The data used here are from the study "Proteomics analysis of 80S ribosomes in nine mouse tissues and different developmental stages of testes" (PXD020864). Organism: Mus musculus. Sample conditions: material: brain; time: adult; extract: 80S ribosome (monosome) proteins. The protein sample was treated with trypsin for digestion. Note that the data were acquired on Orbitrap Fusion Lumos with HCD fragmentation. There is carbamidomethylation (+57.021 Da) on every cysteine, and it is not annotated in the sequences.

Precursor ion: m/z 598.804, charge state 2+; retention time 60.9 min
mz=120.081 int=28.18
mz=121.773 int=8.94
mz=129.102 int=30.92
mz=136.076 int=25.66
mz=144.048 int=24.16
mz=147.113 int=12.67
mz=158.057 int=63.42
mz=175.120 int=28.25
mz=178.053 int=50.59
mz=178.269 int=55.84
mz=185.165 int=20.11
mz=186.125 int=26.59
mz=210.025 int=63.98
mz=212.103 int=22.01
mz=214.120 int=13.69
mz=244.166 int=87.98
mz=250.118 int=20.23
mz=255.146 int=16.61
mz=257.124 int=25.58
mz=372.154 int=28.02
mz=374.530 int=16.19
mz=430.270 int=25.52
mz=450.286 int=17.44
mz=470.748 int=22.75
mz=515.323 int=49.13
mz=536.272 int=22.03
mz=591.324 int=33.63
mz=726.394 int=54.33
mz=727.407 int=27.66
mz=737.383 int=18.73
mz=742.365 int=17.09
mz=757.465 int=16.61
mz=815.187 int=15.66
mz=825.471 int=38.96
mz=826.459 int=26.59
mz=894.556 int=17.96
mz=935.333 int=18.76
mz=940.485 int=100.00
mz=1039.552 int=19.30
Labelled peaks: 940.485 [y7], 158.057 [b1], 726.394 [y5], 825.471 [y6], 175.120 [y1], 120.081 [F immonium], 372.154 [b3], 257.124 [b2], 470.748 [y7++], 1039.552 [y8], 450.286 [y3]
Ranking:
1. [Carbamyl]-NVDVEFFKR (good)
PTMs: carbamylation on the N-terminus
Molecular formula: C54H81N15O16
Theoretical neutral mass: 1195.5986 Da
Cleavages seen: 6 of 8
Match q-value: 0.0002
Measured neutral mass: 1195.593 Da
Order not shown by the fragments: E5-F6, F7-K8